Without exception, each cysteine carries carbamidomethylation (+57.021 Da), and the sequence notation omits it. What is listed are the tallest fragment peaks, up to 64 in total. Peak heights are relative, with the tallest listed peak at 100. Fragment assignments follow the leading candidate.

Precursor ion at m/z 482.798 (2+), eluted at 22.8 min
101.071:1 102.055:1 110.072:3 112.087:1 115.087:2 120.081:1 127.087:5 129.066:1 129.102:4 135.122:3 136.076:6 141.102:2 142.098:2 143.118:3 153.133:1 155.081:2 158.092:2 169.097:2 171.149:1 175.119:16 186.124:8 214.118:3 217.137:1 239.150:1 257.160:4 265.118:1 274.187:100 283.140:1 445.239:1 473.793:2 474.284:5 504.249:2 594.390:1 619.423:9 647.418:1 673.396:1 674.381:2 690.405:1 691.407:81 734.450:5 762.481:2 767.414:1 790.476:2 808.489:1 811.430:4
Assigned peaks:
m/z 101.071: a(1)
m/z 110.072: imm H
m/z 112.087: imm R-NH3
m/z 158.092: y(1)-NH3
m/z 175.119: y(1)
m/z 257.160: y(2)-NH3
m/z 274.187: y(2)
m/z 473.793: parent-H2O++
m/z 474.284: parent-NH3++
m/z 673.396: b(5)-H2O
m/z 674.381: b(5)-NH3
m/z 691.407: b(5)
m/z 762.481: a(6)
m/z 790.476: b(6)
Peptide: QRHIRVR
Confidence in the match: 0.25
Observed mass: 963.581 Da

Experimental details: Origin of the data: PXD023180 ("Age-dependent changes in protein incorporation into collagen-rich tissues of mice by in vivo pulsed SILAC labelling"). The sample was prepared from Mus musculus. Conditions of this sample: treatment: pulsed SILAC heavy lysine diet. Digest: trypsin. Fragmentation by HCD.